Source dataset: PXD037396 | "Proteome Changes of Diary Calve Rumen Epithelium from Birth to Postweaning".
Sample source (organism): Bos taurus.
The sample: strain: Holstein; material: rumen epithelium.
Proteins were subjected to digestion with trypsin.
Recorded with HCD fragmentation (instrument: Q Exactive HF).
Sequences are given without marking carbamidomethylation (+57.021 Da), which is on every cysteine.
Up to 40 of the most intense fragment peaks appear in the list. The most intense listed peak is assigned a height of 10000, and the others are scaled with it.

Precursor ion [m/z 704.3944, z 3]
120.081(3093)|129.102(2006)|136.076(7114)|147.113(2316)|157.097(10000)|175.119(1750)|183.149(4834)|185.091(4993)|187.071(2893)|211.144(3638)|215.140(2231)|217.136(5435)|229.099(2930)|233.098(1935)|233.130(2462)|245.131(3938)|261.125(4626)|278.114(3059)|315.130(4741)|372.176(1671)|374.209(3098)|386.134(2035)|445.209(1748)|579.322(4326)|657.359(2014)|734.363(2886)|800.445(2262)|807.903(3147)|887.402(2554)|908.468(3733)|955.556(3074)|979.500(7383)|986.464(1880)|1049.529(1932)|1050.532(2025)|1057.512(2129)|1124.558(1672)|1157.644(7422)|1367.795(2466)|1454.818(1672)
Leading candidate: SPPYIVSPIPFLGHAIAFGK
Certainty: 90%
Chemical formula: C104H155N23O24 | Share of listed intensity explained: 40% | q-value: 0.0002 | Precursor neutral mass: 2110.161 Da
Peak annotations: Imm-F 120.081, y1-H2O 129.102, Imm-Y 136.076, y1 147.113, a2 157.097, b2 185.091, int PYI 374.209, b4 445.209, y11 2+ 579.322, b6 657.359, y8 800.445, y11 1157.644, y13 1367.795, y14 1454.818